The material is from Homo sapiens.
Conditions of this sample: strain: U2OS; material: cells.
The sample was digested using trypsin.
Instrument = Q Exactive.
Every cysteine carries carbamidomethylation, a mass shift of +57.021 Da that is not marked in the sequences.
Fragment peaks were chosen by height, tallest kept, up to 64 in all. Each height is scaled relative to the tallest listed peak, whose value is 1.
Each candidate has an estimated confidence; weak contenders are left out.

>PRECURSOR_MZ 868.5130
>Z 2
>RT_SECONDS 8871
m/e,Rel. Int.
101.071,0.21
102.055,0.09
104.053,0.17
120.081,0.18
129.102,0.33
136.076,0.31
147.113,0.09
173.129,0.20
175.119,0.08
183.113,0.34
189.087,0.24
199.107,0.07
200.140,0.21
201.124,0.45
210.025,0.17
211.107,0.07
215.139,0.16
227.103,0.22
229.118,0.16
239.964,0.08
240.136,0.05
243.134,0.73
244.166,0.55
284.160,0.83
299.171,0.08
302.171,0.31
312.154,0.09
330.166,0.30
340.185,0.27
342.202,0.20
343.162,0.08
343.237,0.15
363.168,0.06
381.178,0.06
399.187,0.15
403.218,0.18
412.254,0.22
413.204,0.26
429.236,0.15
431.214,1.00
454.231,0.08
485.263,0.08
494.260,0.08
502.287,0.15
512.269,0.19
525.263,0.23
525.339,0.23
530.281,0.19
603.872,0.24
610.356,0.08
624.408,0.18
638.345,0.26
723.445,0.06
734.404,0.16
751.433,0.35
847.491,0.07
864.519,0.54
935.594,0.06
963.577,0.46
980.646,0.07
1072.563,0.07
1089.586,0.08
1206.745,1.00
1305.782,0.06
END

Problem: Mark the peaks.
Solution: 147.113 (y1+ +K), 244.166 (y2+ +P), 343.237 (y3+ +V), 980.646 (y9+), 1206.745 (y11+ +PE), 603.872 (y11++), 189.087 (b2+ +TS), 302.171 (b3+ +L), 431.214 (b4+ +E), 530.281 (b5+ +V), 129.102 (y1-H2O+), 284.160 (b3-H2O+), 413.204 (b4-H2O+), 512.269 (b5-H2O+), 403.218 (a4+), 502.287 (a5+), 299.171 (int(INA)), 312.154 (int(SLE-H2O)), 330.166 (int(SLE)), 340.185 (int(PEI)), 342.202 (int(LEV)), 412.254 (int(INAL)), 429.236 (int(SLEV)), 454.231 (int(PEIN)), 525.263 (int(PEINA)), 102.055 (Imm-E)

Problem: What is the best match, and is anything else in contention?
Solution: TSLEVPEINALLLVPK [confident, 99%]

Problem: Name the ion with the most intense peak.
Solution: m/z 1206.745 is labelled y11+, which refers to the last 11 residues (PEINALLLVPK), charge 1+.

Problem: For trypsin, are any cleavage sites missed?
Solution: It has none.

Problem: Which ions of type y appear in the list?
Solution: y1, y2, y3, y9 and y11.

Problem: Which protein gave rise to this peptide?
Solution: THO complex subunit 6 (THOC6, Q86W42), residues 122 to 137.